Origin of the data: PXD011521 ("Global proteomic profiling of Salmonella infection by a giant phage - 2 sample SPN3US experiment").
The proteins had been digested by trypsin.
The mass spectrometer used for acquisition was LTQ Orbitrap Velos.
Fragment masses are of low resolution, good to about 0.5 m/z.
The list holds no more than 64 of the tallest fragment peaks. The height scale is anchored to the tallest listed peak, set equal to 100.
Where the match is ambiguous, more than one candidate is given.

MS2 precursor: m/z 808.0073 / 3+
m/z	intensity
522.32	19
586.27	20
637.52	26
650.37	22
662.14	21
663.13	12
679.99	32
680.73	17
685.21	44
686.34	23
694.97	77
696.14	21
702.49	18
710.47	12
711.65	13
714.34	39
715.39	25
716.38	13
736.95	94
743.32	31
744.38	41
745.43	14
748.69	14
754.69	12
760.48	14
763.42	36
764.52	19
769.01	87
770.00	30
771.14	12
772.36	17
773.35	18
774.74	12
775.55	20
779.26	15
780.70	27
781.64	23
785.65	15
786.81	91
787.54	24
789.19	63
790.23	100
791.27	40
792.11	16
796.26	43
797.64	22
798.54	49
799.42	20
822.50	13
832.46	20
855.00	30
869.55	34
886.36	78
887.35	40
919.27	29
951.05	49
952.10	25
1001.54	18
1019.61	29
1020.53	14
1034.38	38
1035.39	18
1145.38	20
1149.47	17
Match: VDGLHYFSDDKGSDGDQTYM(+15.99)R (99%)
Mods: oxidation on M20; Molecular formula: C102H148N28O39S; Precursor mass error: -7.4 ppm; Backbone bonds with an ion: 11 of 20; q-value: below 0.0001; Observed mass: 2421.000 Da; Stretches of unproven order: V1-D2, G3-L4, S8-D9, G12-D14, G15-D16, T18-R21
Marked peaks:
* 522.32 = b5+
* 586.27 = y4+
* 637.52 = y11++
* 679.99 = y17+++
* 685.21 = b6+
* 686.34 = b6+ iso1
* 694.97 = y12++
* 714.34 = y5+
* 736.95 = y19+++
* 769.01 = b14++
* 796.26 = y14++
* 832.46 = b7+
* 855.00 = b16++
* 869.55 = y15++
* 886.36 = y7+
* 887.35 = y7+ iso1
* 919.27 = b8+ or b17++
* 951.05 = y16++
* 1019.61 = y17++
* 1034.38 = b9+
* 1035.39 = b9+ iso1
* 1145.38 = y10+
* 1149.47 = b10+